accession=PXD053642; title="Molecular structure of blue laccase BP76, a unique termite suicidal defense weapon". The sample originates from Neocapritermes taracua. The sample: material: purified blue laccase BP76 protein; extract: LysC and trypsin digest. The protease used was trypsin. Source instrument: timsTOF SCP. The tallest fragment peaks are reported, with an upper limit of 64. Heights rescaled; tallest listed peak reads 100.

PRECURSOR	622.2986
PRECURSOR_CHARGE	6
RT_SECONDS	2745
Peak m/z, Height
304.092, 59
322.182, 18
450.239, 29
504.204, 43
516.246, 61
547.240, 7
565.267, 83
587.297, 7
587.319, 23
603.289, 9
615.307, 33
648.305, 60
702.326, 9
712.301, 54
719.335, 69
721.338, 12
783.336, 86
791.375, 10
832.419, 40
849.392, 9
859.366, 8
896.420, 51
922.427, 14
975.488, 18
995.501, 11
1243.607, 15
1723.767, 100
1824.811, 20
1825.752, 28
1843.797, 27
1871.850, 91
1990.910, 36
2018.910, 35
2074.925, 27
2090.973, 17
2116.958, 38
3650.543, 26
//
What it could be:
#1 IVMGDVTPASDLHHPFHLHGYDFFVIAM(ox)DQFR 90%
Molecular formula: C172H246N44O46S2
Calculated monoisotopic mass: 3727.7704 Da
Precursor error: -6.0 ppm
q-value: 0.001
From protein: Laccase BP76 (A0A0S3AND7)
Precursor neutral mass: 3727.748 Da
Cleavage: one end was not made by the enzyme
Explained peaks: 304.092 = int MGD, 322.182 = y2, 450.239 = y3, 516.246 = b5, 565.267 = y4, 587.319 = a6, 615.307 = b6, 648.305 = y5-64, 712.301 = y5, 719.335 = y6-64, 721.338 = b20^3, 783.336 = y6, 832.419 = y7-64, 896.420 = y7, 975.488 = b18-18^2, 995.501 = y8